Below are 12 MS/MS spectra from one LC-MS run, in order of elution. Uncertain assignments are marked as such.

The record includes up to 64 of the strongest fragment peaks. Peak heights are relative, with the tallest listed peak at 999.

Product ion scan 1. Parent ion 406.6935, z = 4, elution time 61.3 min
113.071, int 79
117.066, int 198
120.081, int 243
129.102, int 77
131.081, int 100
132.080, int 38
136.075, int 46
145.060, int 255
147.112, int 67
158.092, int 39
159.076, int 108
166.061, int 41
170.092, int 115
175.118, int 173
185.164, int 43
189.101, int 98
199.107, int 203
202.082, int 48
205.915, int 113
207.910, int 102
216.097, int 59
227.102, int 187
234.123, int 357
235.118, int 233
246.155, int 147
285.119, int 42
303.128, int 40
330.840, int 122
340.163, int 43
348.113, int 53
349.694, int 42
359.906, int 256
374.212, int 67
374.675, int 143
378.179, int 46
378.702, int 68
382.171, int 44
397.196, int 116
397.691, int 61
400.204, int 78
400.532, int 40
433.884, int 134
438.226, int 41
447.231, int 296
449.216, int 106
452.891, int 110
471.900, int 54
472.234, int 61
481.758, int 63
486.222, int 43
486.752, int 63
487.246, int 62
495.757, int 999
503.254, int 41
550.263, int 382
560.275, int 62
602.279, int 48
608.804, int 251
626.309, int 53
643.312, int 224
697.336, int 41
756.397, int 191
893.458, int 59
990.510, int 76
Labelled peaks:
ion	m/z
y1 +R	175.118
y2 +A	246.155
y3 +Q	374.212
y4 +E	503.254
y6 2+ +GM[Carbamidomethyl]	374.675
b2 +SG	145.060
b3 +G	202.082
b4 +T	303.128
b8 2+	382.171
y1-NH3	158.092
b4-H2O	285.119
a2	117.066
Best candidate: SGGTPEPHLGM[Carbamidomethyl]EQAR (50%); else SGGTPEPH[Carbamidomethyl]LGMEQAR (15%); else SGGTPEPHLGME[Carbamidomethyl]QAR (5%)
The site of the modification is ambiguous.

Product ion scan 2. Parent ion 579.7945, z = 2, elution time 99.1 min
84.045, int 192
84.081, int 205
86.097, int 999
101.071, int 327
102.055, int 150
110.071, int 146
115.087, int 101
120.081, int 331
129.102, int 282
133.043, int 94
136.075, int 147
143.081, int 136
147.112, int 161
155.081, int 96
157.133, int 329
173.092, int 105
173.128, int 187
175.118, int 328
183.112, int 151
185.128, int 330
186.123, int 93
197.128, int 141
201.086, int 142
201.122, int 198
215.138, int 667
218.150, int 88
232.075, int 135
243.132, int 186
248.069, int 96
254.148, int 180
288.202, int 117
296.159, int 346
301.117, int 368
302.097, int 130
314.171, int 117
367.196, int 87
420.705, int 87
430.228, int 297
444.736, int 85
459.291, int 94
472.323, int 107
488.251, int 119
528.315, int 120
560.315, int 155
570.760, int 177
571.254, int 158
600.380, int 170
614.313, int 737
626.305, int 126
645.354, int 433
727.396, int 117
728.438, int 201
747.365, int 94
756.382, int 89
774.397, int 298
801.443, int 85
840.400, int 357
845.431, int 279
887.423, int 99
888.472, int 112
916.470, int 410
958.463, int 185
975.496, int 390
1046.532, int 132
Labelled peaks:
ion	m/z
y1 +K	147.112
y3 +PE[Carbamidomethyl]	430.228
y5 +PS	614.313
y6 +I	727.396
y7 +C[Carbamidomethyl]	887.423
y8 +A	958.463
b2 +VT	201.122
y1-H2O	129.102
b2-H2O	183.112
b3-H2O	254.148
a2	173.128
K-NH3 immonium	84.081
L/I immonium	86.097
C(cam) immonium	133.043
Best candidate: VTAC[Carbamidomethyl]IPSPE[Carbamidomethyl]K (75%)

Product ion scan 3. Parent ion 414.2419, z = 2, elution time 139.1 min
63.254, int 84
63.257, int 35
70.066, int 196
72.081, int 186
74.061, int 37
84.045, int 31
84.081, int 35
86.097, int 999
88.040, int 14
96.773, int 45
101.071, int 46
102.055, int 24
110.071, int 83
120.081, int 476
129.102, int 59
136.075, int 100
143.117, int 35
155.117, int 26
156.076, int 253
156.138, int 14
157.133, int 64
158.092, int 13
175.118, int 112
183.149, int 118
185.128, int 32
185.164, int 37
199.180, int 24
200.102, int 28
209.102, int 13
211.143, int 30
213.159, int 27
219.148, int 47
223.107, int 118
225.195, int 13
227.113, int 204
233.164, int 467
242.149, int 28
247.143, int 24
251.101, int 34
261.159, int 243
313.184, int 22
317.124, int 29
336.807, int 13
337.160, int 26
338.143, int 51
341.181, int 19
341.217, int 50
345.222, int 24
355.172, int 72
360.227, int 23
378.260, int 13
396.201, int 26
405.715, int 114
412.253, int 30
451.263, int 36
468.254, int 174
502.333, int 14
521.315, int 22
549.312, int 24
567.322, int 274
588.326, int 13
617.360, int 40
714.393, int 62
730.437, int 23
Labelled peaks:
ion	m/z
y1 +H	156.076
y2 +A	227.113
y3 +Q	355.172
y4 +L	468.254
y5 +V	567.322
y6 +F	714.393
b2 +LF	261.159
b3 +V	360.227
y2-H2O	209.102
y3-H2O	337.160
y3-NH3	338.143
a2	233.164
internal VL-CO	185.164
internal QA	200.102
internal VL	213.159
internal FV-CO	219.148
internal LQ	242.149
internal FV	247.143
internal LQA	313.184
internal VLQ	341.217
internal VLQA	412.253
V immonium	72.081
Q-NH3 immonium	84.045
L/I immonium	86.097
Q immonium	101.071
H immonium	110.071
F immonium	120.081
Best candidate: LFVLQAH (99%)
Precursor mass error: -1.1 ppm | Cleavage: one end was not made by the enzyme

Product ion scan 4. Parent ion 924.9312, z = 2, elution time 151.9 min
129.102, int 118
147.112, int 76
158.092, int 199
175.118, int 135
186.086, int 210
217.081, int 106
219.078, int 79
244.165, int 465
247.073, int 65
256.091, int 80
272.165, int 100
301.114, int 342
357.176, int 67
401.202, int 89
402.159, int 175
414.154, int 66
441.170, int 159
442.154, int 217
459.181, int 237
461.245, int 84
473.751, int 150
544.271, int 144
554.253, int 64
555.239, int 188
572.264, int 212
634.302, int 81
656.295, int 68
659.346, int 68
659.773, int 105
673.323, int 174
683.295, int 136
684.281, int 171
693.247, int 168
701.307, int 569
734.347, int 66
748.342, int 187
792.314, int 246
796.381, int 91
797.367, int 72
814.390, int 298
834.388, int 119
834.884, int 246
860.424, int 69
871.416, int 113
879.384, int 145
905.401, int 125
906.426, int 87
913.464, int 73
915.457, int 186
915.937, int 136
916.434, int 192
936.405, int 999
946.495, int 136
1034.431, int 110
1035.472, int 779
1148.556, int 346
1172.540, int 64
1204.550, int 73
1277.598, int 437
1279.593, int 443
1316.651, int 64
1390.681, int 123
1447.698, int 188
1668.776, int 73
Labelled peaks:
ion	m/z
y1 +K	147.112
y2 +P	244.165
y6	634.302
y7 +N	748.342
y8 +M	879.384
y9 +G	936.405
y10 +V	1035.472
y11 +I	1148.556
y12 +E	1277.598
y13 +L	1390.681
y14 +G	1447.698
b3 +GAD[Carbamidomethyl]	301.114
b4 +T	402.159
b5 +G	459.181
b6 +L	572.264
b7 +E	701.307
b8 +I	814.390
b9 +V	913.464
y1-H2O	129.102
b5-H2O	441.170
b6-H2O	554.253
b7-H2O	683.295
b8-H2O	796.381
a6	544.271
internal TGLE	401.202
Best candidate: GAD[Carbamidomethyl]TGLEIVGMNSTSDPK (15%); else [Carbamidomethyl]-GADTGLEIVGMNSTSDPK (10%)
The site of the modification is ambiguous.

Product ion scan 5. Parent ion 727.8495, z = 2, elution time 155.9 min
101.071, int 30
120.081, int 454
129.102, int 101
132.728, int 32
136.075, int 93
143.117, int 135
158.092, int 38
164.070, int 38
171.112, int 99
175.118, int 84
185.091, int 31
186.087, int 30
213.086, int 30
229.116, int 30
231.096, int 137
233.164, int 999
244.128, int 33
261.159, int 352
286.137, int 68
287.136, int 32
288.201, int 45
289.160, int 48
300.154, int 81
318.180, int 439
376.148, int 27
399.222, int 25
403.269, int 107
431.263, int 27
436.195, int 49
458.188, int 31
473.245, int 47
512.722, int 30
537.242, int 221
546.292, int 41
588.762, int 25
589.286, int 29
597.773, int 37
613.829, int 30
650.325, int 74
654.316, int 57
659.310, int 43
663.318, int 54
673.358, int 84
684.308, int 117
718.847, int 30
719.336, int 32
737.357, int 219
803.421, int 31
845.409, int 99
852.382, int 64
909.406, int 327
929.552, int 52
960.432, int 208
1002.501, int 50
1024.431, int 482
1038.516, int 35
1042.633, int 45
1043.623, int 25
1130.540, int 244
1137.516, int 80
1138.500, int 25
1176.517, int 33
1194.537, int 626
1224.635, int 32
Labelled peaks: nothing assigned
Best candidate: no peptide assigned

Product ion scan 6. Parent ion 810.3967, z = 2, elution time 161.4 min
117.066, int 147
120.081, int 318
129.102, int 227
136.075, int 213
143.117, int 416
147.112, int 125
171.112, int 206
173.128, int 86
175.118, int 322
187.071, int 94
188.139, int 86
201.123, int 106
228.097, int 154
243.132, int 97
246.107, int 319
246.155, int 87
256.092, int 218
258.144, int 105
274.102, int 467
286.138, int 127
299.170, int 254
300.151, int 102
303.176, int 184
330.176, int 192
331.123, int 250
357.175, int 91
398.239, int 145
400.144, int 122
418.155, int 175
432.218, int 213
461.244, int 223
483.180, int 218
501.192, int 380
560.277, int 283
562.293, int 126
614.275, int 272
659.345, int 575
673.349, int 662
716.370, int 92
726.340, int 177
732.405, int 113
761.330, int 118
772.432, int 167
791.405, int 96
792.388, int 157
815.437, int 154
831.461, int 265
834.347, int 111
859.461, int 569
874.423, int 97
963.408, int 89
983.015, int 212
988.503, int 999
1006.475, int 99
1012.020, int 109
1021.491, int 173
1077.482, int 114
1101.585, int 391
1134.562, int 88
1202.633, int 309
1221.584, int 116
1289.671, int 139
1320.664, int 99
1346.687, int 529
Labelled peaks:
ion	m/z
y1 +R	175.118
y2 +Q	303.176
y3 +E	432.218
y4 +Q	560.277
y6 +VL	772.432
y7 +S	859.461
y8 +E	988.503
y9 +I	1101.585
y10 +T	1202.633
y11 +S	1289.671
b3 +ESN	331.123
b4 +S	418.155
b7 +TIE	761.330
b4-H2O	400.144
b5-H2O	501.192
b6-H2O	614.275
Best candidate: ESNSTIESVLQEQR (65%); else ESNTSIESVLQEQR (10%)
Two adjacent residues could be the other way round.

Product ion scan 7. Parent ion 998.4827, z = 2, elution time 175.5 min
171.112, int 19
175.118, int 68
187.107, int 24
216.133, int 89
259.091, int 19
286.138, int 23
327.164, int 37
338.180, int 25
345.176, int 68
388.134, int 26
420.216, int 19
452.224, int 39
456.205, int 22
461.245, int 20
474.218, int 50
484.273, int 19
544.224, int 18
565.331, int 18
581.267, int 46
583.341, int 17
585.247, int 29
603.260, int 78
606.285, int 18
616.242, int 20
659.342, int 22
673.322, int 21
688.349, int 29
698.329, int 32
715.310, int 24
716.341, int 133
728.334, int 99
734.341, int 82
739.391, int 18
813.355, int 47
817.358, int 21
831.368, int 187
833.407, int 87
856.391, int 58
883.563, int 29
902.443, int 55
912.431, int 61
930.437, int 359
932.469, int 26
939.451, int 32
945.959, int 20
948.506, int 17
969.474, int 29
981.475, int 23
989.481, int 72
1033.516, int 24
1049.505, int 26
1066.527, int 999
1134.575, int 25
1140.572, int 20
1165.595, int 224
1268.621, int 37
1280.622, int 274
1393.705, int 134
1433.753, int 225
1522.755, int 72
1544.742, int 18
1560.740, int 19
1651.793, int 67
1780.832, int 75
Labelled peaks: nothing assigned
Best candidate: none found

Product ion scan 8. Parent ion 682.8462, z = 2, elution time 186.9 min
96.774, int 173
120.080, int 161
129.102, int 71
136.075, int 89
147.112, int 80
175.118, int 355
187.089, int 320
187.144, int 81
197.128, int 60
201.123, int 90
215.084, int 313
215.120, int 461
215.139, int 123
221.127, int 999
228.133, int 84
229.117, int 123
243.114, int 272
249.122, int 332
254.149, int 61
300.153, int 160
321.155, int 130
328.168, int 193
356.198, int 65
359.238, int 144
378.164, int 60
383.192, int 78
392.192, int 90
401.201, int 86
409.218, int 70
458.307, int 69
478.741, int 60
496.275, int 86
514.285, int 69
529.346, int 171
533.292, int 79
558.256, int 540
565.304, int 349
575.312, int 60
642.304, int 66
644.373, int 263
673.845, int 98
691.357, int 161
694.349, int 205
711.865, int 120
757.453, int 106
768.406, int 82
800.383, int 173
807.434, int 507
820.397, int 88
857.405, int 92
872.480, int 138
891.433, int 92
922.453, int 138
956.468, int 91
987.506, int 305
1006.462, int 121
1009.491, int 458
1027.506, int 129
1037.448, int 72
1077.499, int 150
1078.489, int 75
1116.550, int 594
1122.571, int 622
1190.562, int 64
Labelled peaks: nothing assigned
Best candidate: unidentified

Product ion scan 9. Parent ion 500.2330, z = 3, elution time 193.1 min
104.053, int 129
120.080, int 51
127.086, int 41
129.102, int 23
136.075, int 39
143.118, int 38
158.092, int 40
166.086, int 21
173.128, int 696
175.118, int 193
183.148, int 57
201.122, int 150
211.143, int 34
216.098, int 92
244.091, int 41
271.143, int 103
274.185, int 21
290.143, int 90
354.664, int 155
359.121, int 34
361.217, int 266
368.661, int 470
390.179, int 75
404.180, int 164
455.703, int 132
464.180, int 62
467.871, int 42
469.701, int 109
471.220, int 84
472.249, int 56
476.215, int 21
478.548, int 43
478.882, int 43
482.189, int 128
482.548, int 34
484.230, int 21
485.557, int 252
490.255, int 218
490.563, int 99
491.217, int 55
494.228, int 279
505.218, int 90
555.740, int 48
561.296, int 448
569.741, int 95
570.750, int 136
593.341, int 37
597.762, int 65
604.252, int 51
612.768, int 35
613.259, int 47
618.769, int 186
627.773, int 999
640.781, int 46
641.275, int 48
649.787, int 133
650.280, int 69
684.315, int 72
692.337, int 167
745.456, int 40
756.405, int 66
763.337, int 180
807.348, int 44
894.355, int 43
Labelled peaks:
ion	m/z
y1 +R	175.118
y2 +V	274.185
y6	692.337
y10 2+	570.750
y12 2+ +GT	649.787
y13 3+ +L	471.220
b2 +SL	201.122
b8	807.348
y1-NH3	158.092
y11-NH3 2+	612.768
y12-H2O 2+	640.781
y12-NH3 2+	641.275
a2	173.128
precursor-H2O 3+	494.228
M immonium	104.053
Best candidate: SLGTPLEAM[Oxidation]AEAVR with a calcium ion in place of two protons (+37.947 Da); the site is not settled (40%)

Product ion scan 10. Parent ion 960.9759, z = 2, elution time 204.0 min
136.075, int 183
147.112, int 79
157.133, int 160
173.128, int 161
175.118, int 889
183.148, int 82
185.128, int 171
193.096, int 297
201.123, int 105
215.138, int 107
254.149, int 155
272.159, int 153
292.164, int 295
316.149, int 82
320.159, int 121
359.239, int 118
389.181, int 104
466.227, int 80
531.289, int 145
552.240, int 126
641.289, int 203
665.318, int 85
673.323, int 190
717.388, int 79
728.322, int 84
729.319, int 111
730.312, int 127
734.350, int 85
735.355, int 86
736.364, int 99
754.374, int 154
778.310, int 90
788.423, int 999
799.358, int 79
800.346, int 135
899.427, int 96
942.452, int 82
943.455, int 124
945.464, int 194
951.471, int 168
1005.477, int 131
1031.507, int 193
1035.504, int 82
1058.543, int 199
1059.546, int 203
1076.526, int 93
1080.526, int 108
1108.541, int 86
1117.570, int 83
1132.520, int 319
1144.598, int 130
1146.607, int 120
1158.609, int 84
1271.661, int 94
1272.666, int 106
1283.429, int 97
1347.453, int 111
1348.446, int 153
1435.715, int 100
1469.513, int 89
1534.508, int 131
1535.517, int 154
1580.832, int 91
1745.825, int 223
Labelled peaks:
ion	m/z
y1 +R	175.118
y3 +AL	359.239
y9	945.464
y10 +L	1058.543
y13 +YN[Deamidated]V	1435.715
a2	215.138
Y immonium	136.075
y10 13C	1059.546
Best candidate: EIATAYN[Deamidated]VLDDAEGVALR (35%)

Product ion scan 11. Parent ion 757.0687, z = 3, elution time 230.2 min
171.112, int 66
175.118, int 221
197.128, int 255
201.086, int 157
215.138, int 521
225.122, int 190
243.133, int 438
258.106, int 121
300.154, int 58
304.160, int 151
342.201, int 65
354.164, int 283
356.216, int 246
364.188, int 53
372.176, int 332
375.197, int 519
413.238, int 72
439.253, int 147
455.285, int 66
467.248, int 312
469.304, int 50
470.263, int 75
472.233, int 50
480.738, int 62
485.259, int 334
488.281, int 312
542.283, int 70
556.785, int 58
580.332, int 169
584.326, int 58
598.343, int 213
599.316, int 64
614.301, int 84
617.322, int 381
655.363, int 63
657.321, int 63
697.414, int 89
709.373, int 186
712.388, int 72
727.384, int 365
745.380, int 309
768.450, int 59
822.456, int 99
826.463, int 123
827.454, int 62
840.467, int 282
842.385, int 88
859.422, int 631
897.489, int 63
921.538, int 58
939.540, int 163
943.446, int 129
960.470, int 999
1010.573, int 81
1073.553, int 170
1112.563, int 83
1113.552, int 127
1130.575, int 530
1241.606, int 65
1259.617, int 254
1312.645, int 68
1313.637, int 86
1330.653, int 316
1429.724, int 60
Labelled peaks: nothing assigned
Best candidate: unknown

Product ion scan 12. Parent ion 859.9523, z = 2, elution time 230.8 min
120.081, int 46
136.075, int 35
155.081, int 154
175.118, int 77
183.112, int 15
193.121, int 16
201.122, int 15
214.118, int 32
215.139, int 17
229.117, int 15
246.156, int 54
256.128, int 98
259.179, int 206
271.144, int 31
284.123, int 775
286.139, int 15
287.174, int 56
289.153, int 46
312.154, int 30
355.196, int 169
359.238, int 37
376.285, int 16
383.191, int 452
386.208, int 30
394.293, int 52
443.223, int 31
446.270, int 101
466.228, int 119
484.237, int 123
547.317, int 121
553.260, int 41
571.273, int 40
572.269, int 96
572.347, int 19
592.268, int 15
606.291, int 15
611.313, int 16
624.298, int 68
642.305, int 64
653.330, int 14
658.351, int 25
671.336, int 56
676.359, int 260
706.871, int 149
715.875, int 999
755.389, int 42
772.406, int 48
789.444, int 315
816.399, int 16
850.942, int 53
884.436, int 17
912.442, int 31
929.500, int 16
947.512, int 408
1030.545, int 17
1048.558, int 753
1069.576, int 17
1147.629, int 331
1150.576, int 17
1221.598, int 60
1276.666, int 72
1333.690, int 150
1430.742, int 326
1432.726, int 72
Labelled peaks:
ion	m/z
y1 +R	175.118
y2 +A	246.156
y3 +L	359.238
y4 +S	446.270
y5 +T	547.317
y6 +E	676.359
y7 +I	789.444
y9 +SA	947.512
y10 +T	1048.558
y11 +V	1147.629
y12 +E	1276.666
y13 +G	1333.690
y14 +P	1430.742
y14 2+	715.875
b2 +[Formyl]-FL	289.153
b3 +P	386.208
b4 +G	443.223
b5 +E	572.269
b6 +V	671.336
y6-H2O	658.351
y9-H2O	929.500
y10-H2O	1030.545
y14-H2O 2+	706.871
b2-H2O	271.144
b6-H2O	653.330
b9-H2O	912.442
precursor-H2O 2+	850.942
internal PG	155.081
internal VT-H2O	183.112
internal VT	201.122
internal EV	229.117
internal PGE	284.123
internal GEV	286.139
internal PGEV	383.191
internal PGEVT	484.237
internal PGEVTS	571.273
F immonium	120.081
Best candidate: [Formyl]-FLPGEVTSAIETSLAR (75%)

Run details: The digestion used trypsin. Instrument: Q Exactive; fragmentation: HCD.